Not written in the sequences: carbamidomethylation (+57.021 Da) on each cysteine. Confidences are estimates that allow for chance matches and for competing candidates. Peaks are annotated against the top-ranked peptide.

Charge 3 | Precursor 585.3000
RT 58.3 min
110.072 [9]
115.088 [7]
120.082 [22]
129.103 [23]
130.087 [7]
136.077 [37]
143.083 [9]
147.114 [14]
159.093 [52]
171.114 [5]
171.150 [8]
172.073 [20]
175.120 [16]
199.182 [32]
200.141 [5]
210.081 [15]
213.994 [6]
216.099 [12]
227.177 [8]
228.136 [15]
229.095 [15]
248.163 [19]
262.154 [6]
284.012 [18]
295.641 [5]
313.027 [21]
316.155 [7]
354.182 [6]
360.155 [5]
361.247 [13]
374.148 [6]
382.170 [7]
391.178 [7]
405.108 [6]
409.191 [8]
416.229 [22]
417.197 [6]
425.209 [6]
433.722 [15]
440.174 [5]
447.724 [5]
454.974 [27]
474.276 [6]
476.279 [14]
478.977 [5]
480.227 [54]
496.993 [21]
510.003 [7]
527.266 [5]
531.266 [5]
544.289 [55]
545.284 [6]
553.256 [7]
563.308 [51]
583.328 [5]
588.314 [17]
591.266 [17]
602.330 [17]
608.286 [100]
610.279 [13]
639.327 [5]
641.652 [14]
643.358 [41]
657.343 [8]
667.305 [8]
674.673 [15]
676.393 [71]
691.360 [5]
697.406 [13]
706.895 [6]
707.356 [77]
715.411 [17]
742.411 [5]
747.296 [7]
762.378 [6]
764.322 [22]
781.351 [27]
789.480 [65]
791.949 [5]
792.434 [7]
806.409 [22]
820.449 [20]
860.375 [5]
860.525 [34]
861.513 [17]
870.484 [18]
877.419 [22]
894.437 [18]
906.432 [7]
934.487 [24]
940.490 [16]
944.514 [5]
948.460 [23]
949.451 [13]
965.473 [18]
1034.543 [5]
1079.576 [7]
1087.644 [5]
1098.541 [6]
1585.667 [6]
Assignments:
115.088 a(2)
136.077 Y immonium
143.083 b(2)
159.093 W immonium
175.120 y(1)
228.136 GAV internal
262.154 y(2)
295.641 y(5)-H2O++
354.182 y(6)++
391.178 y(3)-H2O
409.191 y(3)
416.229 y(4)-CH4SO
480.227 y(4)
544.289 y(5)-CH4SO
591.266 y(5)-NH3
608.286 y(5)
639.327 b(6)-H2O
643.358 y(6)-CH4SO
657.343 b(6)
707.356 y(6)
806.409 y(14)++
870.484 y(9)-CH4SO
877.419 b(8)
934.487 y(9)
948.460 b(9)
Candidate peptides:
* AAWSQLYGAVVQAM(+15.99)SR (99%)
Modified residues: oxidation on M14
Molecular formula: C77H120N22O23S
Error: +9.4 ppm
Protein: Neuroglobin (NGB, Q9NPG2)
Neutral mass: 1752.878 Da

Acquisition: Sample species: Homo sapiens. Protein digestion was performed with trypsin. Spectra were acquired by HCD fragmentation.